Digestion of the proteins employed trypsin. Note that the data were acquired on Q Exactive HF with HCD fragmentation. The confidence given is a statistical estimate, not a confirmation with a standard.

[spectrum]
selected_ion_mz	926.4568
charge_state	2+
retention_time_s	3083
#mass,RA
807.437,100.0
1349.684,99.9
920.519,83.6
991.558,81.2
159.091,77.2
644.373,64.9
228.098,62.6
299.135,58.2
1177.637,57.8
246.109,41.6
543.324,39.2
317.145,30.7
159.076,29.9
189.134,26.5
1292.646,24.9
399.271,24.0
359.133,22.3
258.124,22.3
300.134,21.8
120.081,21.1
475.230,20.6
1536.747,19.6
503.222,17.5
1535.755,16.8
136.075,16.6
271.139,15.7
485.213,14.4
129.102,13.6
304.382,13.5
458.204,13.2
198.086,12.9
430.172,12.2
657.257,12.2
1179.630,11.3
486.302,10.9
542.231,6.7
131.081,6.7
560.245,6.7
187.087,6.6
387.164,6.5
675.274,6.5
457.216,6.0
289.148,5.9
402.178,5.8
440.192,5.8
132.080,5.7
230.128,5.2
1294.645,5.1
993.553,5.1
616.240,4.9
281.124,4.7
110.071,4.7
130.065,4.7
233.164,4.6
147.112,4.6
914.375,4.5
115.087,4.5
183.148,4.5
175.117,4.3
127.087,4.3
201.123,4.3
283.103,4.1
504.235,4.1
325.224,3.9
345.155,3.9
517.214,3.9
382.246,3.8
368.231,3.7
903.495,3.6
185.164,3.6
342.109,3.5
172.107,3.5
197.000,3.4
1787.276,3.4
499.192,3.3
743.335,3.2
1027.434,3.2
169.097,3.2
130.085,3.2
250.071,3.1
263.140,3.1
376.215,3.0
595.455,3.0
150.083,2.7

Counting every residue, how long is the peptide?
It has 17 residues.

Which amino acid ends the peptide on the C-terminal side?
Arginine (R).

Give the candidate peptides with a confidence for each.
#1 TGSAWGDWALYTASPLR, 99%

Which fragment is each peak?
175.117 -> y1; 543.324 -> y5; 644.373 -> y6; 807.437 -> y7; 920.519 -> y8; 991.558 -> y9; 1177.637 -> y10; 1292.646 -> y11; 1349.684 -> y12; 1535.755 -> y13; 159.076 -> b2; 246.109 -> b3; 317.145 -> b4; 503.222 -> b5; 560.245 -> b6; 675.274 -> b7; 368.231 -> y3-NH3; 903.495 -> y8-NH3; 228.098 -> b3-H2O; 299.135 -> b4-H2O; 485.213 -> b5-H2O; 542.231 -> b6-H2O; 657.257 -> b7-H2O; 914.375 -> b9-H2O; 131.081 -> a2; 289.148 -> a4; 475.230 -> a5; 230.128 -> int AW-CO; 258.124 -> int AW; 345.155 -> int SAW; 359.133 -> int WGD; 402.178 -> int GSAW; 430.172 -> int AWGD; 136.075 -> imm. Y; 159.091 -> imm. W; 1536.747 -> y13 M+1